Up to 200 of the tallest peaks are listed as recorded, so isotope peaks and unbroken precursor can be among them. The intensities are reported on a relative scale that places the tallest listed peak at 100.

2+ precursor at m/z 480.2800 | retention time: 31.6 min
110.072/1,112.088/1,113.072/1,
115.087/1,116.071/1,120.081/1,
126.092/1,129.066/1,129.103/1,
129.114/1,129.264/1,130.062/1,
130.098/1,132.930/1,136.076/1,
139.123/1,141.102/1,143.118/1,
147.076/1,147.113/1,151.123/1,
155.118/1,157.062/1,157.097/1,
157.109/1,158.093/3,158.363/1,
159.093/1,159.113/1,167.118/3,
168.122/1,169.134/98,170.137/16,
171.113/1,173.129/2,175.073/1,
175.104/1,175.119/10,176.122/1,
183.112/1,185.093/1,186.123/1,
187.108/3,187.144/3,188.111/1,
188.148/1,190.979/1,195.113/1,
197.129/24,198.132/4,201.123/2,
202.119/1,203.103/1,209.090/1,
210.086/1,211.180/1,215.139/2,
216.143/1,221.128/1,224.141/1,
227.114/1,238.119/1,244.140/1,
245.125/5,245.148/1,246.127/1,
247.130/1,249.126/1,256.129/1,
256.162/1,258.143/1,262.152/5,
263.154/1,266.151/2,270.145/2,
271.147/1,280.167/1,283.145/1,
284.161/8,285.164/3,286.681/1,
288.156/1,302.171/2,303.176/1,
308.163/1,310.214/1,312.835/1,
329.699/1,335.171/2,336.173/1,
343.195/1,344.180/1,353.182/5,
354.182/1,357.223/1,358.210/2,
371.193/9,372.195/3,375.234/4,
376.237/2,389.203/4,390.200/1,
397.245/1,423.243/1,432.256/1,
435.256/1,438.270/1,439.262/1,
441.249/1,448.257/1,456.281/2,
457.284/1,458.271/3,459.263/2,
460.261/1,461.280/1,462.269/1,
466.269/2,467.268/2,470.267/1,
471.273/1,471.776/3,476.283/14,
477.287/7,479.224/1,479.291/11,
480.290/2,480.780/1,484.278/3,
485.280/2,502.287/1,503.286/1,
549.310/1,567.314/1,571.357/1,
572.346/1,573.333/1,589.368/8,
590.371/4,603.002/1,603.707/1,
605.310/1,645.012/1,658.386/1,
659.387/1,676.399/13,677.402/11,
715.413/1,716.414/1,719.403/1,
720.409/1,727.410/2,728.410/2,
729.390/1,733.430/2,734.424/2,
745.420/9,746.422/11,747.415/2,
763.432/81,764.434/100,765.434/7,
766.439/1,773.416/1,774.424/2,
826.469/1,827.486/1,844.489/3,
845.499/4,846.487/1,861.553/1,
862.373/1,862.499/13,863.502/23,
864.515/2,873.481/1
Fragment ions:
y1: 175.12
y2: 262.15
y3: 375.23
y4: 476.28
y5: 589.37
y6: 676.40
y7: 763.43
y8: 862.50
b2: 197.13
b3: 284.16
b4: 371.19
b5: 484.28
y1-H2O: 157.11
y1-NH3: 158.09
y2-H2O: 244.14
y2-NH3: 245.13
y3-H2O: 357.22
y3-NH3: 358.21
y4-H2O: 458.27
y5-H2O: 571.36
y5-NH3: 572.35
y6-H2O: 658.39
y6-H2O 2+: 329.70
y7-H2O: 745.42
y8-H2O: 844.49
y8-NH3 2+: 423.24
b3-H2O: 266.15
b4-H2O: 353.18
b5-H2O: 466.27
b6-H2O: 567.31
a2: 169.13
a4: 343.20
a5: 456.28
prec-H2O 2+: 471.27
int. SS-CO: 147.08
int. SS-H2O: 157.06
int. VS-CO: 159.11
int. SL-CO: 173.13
int. SS: 175.07
int. SL-H2O: 183.11
int. VS: 187.11
int. LT-CO: 187.14
int. SL: 201.12
int. LT: 215.14
int. SSL-H2O: 270.15
int. SSL: 288.16
int. SLT: 302.17
int. SSLT: 389.20
Imm-R-NH3: 112.09
Imm-R: 129.11
a2 isotope: 170.14
y1 isotope: 176.12
int. VS isotope: 188.11
int. LT-CO isotope: 188.15
b2 isotope: 198.13
int. LT isotope: 216.14
y2-NH3 isotope: 246.13
y2-NH3 2nd isotope: 247.13
y2 isotope: 263.15
int. SSL-H2O isotope: 271.15
b3 isotope: 285.16
int. SLT isotope: 303.18
b4-H2O isotope: 354.18
b4 isotope: 372.20
y3 isotope: 376.24
a5 isotope: 457.28
y4 isotope: 477.29
b5 isotope: 485.28
y5 isotope: 590.37
y6 isotope: 677.40
Possible sequences:
1) PVSSLTISR: 0.99
Modifications: none
Chemical formula: C41H74N12O14
Calculated mass: 958.5447 Da
Matched intensity: 65%
Backbone bonds with an ion: 8 of 8
Source protein: Small ribosomal subunit protein mS27 (MRPS27, Q92552)
Position in protein: 66-74
Taxon: Homo sapiens
Observed mass: 958.545 Da

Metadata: Sample from Homo sapiens. Tandem mass spectra were obtained by HCD.